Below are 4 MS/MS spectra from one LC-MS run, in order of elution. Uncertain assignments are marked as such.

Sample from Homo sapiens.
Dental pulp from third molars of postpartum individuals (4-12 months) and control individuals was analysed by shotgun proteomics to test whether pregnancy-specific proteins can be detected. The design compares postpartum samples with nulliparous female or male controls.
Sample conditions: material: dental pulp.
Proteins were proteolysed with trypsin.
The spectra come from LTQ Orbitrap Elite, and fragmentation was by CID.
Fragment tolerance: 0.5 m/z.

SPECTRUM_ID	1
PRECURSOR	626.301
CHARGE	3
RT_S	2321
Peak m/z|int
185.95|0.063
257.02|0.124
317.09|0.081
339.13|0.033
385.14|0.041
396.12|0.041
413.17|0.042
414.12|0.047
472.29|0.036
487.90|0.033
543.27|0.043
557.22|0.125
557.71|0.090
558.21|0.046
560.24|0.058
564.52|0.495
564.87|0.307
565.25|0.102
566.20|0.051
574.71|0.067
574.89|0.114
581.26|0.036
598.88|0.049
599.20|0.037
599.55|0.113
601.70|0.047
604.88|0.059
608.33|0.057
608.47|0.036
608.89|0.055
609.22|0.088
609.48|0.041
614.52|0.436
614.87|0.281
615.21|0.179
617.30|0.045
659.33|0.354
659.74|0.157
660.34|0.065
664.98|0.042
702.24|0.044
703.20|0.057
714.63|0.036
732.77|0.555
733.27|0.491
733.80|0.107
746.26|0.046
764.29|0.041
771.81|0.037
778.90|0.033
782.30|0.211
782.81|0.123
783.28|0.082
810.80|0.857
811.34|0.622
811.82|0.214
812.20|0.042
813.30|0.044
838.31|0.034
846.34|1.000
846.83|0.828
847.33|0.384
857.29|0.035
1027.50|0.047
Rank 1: QEPSMSWWPVSSAEKK (weak)
Fragment annotation: b7 = 846.34; y14 2+ = 810.80; b10 2+ = 614.52; b9 2+ = 565.25; y10 2+ = 609.22

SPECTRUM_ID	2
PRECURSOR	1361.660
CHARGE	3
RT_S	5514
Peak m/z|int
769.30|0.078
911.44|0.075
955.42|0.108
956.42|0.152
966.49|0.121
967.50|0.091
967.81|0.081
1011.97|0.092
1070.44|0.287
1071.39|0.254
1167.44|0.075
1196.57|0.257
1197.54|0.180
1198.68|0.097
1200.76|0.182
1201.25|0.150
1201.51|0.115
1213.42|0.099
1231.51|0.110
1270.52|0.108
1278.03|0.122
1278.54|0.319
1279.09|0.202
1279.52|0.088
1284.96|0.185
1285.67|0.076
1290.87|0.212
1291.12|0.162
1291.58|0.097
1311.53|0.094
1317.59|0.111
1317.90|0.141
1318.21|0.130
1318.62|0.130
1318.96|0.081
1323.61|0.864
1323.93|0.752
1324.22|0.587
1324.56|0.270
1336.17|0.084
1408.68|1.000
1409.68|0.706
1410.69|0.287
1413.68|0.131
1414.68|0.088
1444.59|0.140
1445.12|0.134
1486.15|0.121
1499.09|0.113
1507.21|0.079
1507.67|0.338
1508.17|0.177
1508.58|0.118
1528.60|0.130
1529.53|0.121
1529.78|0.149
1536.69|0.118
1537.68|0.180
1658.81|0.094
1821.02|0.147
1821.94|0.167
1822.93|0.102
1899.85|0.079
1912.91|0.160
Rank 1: DVPGDRTTIDLTEDENQYSIGNLKPDTEYEVSLISR (strong)
Protein match: Tenascin (TNC, P24821)
Species: Homo sapiens
Residues whose order the peaks leave open: V2-D5, R6-I9, L11-E13, E15-Q17, Y18-I20, G21-L23, T27-E28, Y29-R36
Fragment annotation: y12 = 1408.68; y35 3+ = 1323.61; y12 M+1 = 1409.68; y26 2+ = 1507.67; y22 2+ = 1278.54; b10 = 1070.44; y10 = 1196.57; y31 3+ = 1200.76; y10 M+1 = 1197.54; y16 M+1 = 1821.94; y16 = 1821.02; b26 2+ = 1444.59; b13 = 1413.68; b14 = 1528.60; b14 M+1 = 1529.53; y8 = 966.49; y13 = 1536.69; b9 = 955.42; y11 = 1311.53; y8 M+1 = 967.50; b13 M+1 = 1414.68; y25 3+ or y17 2+ = 967.81; b17 = 1899.85; y13 2+ = 769.30; y16 2+ = 911.44

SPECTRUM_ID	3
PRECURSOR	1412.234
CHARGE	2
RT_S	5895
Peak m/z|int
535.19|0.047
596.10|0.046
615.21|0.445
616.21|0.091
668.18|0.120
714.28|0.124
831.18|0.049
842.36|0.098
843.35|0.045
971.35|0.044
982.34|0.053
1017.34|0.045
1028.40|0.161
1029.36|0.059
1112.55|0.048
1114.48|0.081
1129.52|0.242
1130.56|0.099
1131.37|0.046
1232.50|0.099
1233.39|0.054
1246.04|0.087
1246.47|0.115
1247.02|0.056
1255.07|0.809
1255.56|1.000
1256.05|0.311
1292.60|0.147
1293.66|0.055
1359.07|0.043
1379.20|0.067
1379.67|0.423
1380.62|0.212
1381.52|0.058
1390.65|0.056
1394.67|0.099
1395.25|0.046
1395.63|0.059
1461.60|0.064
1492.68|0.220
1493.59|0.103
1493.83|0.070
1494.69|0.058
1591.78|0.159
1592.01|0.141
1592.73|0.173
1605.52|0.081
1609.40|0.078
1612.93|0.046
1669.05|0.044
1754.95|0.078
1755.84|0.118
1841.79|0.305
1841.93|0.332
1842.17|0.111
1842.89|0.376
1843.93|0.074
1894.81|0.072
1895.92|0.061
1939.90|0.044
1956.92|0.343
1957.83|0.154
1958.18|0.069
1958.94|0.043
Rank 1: WQPAIATVDSYVISYTGEKVPEITR (very strong)
Protein match: Tenascin (TNC, P24821)
Species: Homo sapiens
Residues whose order the peaks leave open: W1-Q2, P3-I5, A6-V8, T16-G17, P21-R25
Fragment annotation: y23 2+ = 1255.56; y5 = 615.21; y12 = 1379.67; y17 = 1956.92; y16 = 1841.93; y10 = 1129.52; y13 = 1492.68; y12 M+1 = 1380.62; y9 or y18 2+ = 1028.40; y14 = 1591.78; y17 M+1 = 1957.83; y11 = 1292.60; y6 = 714.28; y13 M+1 = 1493.59; y10 M+1 = 1130.56; b11 = 1232.50; y7 = 842.36; y5 M+1 = 616.21; y23-H2O 2+ = 1246.04; y20 2+ = 1114.48; y15 = 1754.95; y11 M+1 = 1293.66; b11 M+1 = 1233.39; b9 = 982.34; y10-NH3 = 1112.55; b5 = 596.10; y7 M+1 = 843.35; y8 = 971.35; y17-NH3 = 1939.90

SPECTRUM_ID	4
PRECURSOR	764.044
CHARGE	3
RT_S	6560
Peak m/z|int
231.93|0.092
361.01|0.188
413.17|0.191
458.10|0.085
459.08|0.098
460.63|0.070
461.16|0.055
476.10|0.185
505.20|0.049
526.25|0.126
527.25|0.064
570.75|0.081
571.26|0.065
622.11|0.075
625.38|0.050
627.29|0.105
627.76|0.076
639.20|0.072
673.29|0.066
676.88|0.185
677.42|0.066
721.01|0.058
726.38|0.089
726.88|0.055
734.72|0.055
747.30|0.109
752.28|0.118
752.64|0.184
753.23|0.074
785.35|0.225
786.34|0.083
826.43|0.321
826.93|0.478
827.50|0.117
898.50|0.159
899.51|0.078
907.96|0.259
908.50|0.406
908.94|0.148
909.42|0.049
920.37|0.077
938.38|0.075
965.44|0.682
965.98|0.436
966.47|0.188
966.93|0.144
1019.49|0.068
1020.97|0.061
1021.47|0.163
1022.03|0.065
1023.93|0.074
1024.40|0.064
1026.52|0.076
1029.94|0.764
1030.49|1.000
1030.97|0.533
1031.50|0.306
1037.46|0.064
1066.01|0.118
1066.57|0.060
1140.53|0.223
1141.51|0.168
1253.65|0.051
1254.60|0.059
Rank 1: SPFETDM[+15.9949]LTLTRYVMEKGR (very weak); alternatively SPFETDMLTLTRYVM[+15.9949]EKGR (very weak); alternatively IYTSPTWSAFVTDSSWSARK (very weak)
Fragment annotation, taking the likeliest candidate: b17 2+ = 1030.49; b14-H2O 2+ = 826.93; b16 2+ = 965.98; y10 2+ or b11 2+ = 627.29; y2 = 231.93; y9 2+ = 570.75; b17-H2O 2+ = 1020.97; b4 = 461.16